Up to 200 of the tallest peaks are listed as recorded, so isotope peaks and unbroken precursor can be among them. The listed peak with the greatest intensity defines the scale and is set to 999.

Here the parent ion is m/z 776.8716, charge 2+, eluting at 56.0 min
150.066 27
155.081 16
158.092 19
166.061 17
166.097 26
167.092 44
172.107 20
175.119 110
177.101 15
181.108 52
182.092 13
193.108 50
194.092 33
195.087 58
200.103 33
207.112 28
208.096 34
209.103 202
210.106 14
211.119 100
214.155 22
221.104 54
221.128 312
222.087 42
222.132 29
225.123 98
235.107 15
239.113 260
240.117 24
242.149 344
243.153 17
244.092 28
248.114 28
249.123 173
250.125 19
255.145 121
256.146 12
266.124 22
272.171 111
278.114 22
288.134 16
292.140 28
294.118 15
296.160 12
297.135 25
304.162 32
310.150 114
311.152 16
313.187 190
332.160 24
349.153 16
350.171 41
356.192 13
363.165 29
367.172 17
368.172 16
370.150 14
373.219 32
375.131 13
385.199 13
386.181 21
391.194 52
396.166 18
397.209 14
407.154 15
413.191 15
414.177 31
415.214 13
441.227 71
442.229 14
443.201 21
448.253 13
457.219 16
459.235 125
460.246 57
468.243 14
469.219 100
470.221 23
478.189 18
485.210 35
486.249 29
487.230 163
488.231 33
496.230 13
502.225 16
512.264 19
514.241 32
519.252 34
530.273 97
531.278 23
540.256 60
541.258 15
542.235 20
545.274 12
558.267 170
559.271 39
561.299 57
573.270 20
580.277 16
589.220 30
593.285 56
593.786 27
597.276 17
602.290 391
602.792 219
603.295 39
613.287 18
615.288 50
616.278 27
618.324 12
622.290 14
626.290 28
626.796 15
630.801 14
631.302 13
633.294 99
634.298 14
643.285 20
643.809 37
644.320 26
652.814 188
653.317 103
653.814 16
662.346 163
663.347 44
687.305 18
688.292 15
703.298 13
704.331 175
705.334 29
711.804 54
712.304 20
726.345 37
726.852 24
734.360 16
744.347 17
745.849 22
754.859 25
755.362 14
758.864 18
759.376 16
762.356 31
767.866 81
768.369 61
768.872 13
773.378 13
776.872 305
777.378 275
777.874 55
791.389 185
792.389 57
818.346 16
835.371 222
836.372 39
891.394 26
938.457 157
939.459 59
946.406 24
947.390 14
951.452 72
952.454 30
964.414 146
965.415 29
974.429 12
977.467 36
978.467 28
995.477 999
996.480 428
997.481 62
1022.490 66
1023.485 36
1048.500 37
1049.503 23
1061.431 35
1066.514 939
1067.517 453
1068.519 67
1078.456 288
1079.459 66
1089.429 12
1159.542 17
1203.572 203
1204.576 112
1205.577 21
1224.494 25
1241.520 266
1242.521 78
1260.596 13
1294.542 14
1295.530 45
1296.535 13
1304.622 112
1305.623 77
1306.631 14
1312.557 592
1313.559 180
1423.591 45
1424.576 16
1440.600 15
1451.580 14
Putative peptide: TFTHAGFETTSTPR (very strong, 99%)
Modified residues: none | Chemical formula: C68H101N19O23 | Calculated monoisotopic mass: 1551.7318 Da | Error: -2.0 ppm | Backbone bonds with an ion: 13 of 13 | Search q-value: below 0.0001 | Protein match: NADH-dependent flavin oxidoreductase, Oye family (SPO2615, Q5LQ81) | Species: Ruegeria pomeroyi | Neutral mass: 1551.729 Da
Matched peaks:
995.477 y9+
1066.514 y10+
1067.517 y10+ M+1
996.480 y9+ M+1
602.290 y11++
221.128 a2+
776.872 precursor++
777.378 precursor++ M+1
239.113 internal TH
602.792 y11++ M+1
1203.572 y11+
209.103 internal HA
652.814 y12++
791.389 y7+
249.123 b2+
558.267 b5+
662.346 y6+
487.230 b4+
938.457 y8+
459.235 a4+
255.145 y2-NH3+
310.150 internal THA
1204.576 y11+ M+1
1304.622 y12+
272.171 y2+
175.119 y1+
653.317 y12++ M+1
211.119 internal TH-CO
469.219 b4-H2O+
530.273 a5+
767.866 precursor-H2O++
1305.623 y12+ M+1
1068.519 y10+ M+2
997.481 y9+ M+2
768.369 precursor-H2O++ M+1
540.256 b5-H2O+
939.459 y8+ M+1
460.246 y4+
792.389 y7+ M+1
561.299 y5+
593.285 y11-H2O++
777.874 precursor++ M+2
221.104 internal TH-H2O
181.108 internal HA-CO
615.288 b6+
663.347 y6+ M+1
350.171 b3+
559.271 b5+ M+1
603.295 y11++ M+2
643.809 y12-H2O++
1048.500 y10-H2O+
726.345 y13++
977.467 y9-H2O+
488.231 b4+ M+1
373.219 y3+
762.356 b7+
222.132 a2+ M+1
292.140 internal THA-H2O
978.467 y9-H2O+ M+1
593.786 y11-H2O++ M+1
891.394 b8+
726.852 y13++ M+1
240.117 internal TH M+1
332.160 b3-H2O+
1049.503 y10-H2O+ M+1
470.221 b4-H2O+ M+1
531.278 a5+ M+1
266.124 internal HAG
386.181 internal FTH
1205.577 y11+ M+2
250.125 b2+ M+1
158.092 y1-NH3+
367.172 internal THAG
744.347 b7-H2O+
597.276 b6-H2O+
457.219 internal FTHA
734.360 a7+
311.152 internal THA M+1
368.172 internal FTH-H2O
653.814 y12++ M+2
541.258 b5-H2O+ M+1
413.191 internal HAGF
210.106 internal HA M+1
1306.631 y12+ M+2
768.872 precursor-H2O++ M+2
356.192 y3-NH3+
773.378 y7-H2O+
974.429 b9-H2O+
256.146 y2-NH3+ M+1
Probably co-isolated: IQAYNEMANQSER, 2+, precursor 777.35. Ions: b2+ 242.149, y2+ 304.162, b3+ 313.187, y3+ 391.194, y4+ 519.252, y5+ 633.294, y6+ 704.331, y7+ 835.371, y8+ 964.414, y9+ 1078.456, y10+ 1241.520, y11+ 1312.557

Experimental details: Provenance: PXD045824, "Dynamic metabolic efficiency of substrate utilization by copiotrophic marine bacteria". The study's record names Alteromonas macleodii and Ruegeria pomeroyi DSS-3. The sample: strain: DSS-3; material: cells; medium: acetate. The protein sample was treated with trypsin for digestion. The mass spectrometer used for acquisition was Orbitrap Fusion.